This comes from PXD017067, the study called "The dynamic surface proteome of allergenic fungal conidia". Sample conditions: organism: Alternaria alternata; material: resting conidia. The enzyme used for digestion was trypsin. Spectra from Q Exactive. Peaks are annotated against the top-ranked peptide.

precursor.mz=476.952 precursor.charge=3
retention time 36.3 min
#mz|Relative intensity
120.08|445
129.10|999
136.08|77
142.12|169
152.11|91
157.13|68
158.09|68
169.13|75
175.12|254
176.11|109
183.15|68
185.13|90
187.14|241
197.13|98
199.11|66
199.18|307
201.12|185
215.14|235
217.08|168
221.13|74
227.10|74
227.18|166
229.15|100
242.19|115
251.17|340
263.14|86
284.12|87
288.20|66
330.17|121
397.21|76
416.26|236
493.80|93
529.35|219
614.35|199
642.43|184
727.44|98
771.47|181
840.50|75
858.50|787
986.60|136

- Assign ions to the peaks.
  - 175.12: y1
- 288.20: y2
- 416.26: y3
- 529.35: y4
- 642.43: y5
- 771.47: y6
- 858.50: y7
- 986.60: y8
- 493.80: y8^2
- 215.14: b2
- 330.17: b3
- 158.09: y1-NH3
- 840.50: y7-H2O
- 197.13: b2-H2O
- 187.14: a2
- 199.18: internal LI-CO
- 217.08: internal TD
- 227.18: internal LI
- 242.19: internal LK

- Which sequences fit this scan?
  LTDLKSELIQLR
Estimated probability: 0.99

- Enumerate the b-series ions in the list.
  b2 and b3.